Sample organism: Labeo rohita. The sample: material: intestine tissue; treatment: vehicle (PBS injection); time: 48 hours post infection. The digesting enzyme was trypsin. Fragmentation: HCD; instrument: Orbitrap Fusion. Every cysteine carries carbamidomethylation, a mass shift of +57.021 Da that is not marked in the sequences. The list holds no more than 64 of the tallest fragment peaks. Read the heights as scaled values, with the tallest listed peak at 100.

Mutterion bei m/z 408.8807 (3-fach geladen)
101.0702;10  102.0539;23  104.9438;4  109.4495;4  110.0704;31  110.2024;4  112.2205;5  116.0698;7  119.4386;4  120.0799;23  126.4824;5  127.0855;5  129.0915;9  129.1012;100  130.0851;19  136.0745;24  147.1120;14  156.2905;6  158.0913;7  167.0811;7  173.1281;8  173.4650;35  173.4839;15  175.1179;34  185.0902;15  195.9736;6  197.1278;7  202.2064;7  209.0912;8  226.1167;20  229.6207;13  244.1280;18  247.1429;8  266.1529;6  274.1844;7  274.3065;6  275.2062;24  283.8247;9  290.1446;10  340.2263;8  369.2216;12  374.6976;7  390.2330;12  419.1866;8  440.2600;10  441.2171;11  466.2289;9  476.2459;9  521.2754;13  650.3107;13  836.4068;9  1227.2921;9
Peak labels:
* 129.1012 = y1-H2O
* 136.0745 = imm Y
* 275.2062 = y2
* 102.0539 = imm E
* 130.0851 = y1-NH3
* 147.1120 = y1
* 229.6207 = b4-H2O 2+
* 650.3107 = y5
* 521.2754 = y4
* 390.2330 = y3
* 836.4068 = y7
* 476.2459 = b4
Hits:
1. KYPSVEMDKK: 99%
Elemental formula: C54H89N13O17S
Intensity explained: 39%
Observed mass: 1223.620 Da
Stretches of unproven order: K1-P3